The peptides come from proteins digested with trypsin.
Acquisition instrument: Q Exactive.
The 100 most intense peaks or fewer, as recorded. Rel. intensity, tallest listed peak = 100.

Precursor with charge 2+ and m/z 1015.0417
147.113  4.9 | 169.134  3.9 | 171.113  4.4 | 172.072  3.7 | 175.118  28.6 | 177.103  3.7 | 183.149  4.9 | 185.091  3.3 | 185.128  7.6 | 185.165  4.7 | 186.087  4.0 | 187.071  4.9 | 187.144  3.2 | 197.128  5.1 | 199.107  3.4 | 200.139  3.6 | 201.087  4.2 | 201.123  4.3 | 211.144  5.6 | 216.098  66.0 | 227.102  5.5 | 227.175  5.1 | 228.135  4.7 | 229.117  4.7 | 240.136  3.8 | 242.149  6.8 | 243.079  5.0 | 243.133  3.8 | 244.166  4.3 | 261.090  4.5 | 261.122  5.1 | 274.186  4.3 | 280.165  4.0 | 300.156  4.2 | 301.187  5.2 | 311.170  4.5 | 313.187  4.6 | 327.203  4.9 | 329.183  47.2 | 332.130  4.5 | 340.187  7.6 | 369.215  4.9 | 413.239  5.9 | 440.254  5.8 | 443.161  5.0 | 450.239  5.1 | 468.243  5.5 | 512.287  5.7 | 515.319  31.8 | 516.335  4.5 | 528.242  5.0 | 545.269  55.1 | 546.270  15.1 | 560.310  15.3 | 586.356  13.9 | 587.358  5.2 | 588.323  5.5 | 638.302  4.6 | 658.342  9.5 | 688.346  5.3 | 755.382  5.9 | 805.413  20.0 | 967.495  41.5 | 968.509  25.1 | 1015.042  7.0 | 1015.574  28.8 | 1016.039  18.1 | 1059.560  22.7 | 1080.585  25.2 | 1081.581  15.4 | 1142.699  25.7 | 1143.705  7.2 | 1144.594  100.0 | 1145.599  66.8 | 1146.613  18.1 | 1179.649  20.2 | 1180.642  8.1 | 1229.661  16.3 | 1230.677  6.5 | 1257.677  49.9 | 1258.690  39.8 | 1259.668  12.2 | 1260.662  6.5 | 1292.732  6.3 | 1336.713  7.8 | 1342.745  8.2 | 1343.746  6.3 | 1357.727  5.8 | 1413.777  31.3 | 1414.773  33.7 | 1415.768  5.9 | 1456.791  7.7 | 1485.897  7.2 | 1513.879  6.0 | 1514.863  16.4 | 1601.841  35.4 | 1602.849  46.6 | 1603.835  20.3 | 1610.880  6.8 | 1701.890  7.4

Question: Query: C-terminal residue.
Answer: Arginine [R].

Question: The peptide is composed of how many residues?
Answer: 19 residues long.

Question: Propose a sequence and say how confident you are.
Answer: TNLVGMGVLPLEFLPGTDR
Probability correct: 0.99
Alternatives: -

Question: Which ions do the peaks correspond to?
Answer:
- 175.12: y1
- 545.27: y5
- 658.34: y6
- 805.41: y7
- 1144.59: y10
- 1257.68: y11
- 1413.78: y13
- 1601.84: y15
- 216.10: b2
- 329.18: b3
- 528.24: y5-17
- 311.17: b3-18
- 468.24: b5-17
- 755.38: b8-17
- 301.19: a3
- 1015.04: p^2
- 183.15: internal LP-28
- 200.14: internal NL-28
- 211.14: internal LP
- 228.14: internal NL
- 243.13: internal LE
- 327.20: internal NLV
- 340.19: internal PLE
- 369.22: internal LPGT
- 546.27: y5+i
- 1145.60: y10+i
- 1258.69: y11+i
- 1414.77: y13+i
- 1415.77: y13+2i
- 1602.85: y15+i

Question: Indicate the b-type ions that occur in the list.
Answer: b2 and b3.

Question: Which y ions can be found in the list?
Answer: y1, y5, y6, y7, y10, y11, y13 and y15.

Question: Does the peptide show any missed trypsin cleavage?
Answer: Count: 0.

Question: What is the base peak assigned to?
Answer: m/z: 1144.594 | Ion: y10 | Description: the last 10 residues (PLEFLPGTDR), charge 1+